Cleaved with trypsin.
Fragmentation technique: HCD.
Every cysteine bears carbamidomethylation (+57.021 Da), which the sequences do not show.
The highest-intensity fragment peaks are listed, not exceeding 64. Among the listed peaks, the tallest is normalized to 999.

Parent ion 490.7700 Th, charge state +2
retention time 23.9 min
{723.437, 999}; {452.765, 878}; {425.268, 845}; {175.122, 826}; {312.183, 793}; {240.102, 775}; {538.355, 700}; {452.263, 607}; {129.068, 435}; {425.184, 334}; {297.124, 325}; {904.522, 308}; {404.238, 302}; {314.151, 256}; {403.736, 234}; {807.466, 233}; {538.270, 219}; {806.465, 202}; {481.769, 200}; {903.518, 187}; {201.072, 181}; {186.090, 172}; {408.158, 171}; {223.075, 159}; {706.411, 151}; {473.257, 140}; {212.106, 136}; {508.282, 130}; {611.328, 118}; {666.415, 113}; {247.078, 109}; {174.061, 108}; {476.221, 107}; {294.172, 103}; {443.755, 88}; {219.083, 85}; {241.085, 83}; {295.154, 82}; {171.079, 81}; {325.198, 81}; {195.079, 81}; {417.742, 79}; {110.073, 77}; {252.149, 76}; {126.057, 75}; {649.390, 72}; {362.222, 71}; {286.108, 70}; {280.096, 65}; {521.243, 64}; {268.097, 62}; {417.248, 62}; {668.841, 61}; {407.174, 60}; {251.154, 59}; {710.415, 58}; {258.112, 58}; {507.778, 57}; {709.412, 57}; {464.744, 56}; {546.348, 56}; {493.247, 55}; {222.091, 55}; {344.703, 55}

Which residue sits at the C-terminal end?
Arginine [R].

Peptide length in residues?
It contains 8 residues.

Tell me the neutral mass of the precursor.
First m/z − 1.00728, then × 2: 979.525 Da.

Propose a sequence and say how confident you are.
EQGQLLHR [0.99]

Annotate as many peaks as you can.
y1	175.122
y2	312.183
y3	425.268
y4	538.355
y5	666.415
y6	723.437
y6^2	362.222
b2	258.112
y2-H2O	294.172
y2-NH3	295.154
y5-NH3	649.390
y5-NH3^2	325.198
y6-NH3	706.411
y7-NH3^2	417.742
b2-H2O	240.102
b2-NH3	241.085
b3-H2O	297.124
b4-H2O	425.184
b5-H2O	538.270
precursor-H2O^2	481.769
internal QG	186.090
internal LH	251.154
internal QGQ	314.151
H immonium	110.073

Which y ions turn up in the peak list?
y1, y2, y3, y4, y5 and y6.

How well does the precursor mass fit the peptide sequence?
Error +5.6 ppm vs. calculated m/z 490.7672.

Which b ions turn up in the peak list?
b2.

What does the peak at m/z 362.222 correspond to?
That's y6^2 at m/z 362.222, in other words the last 6 residues (GQLLHR), charge 2+.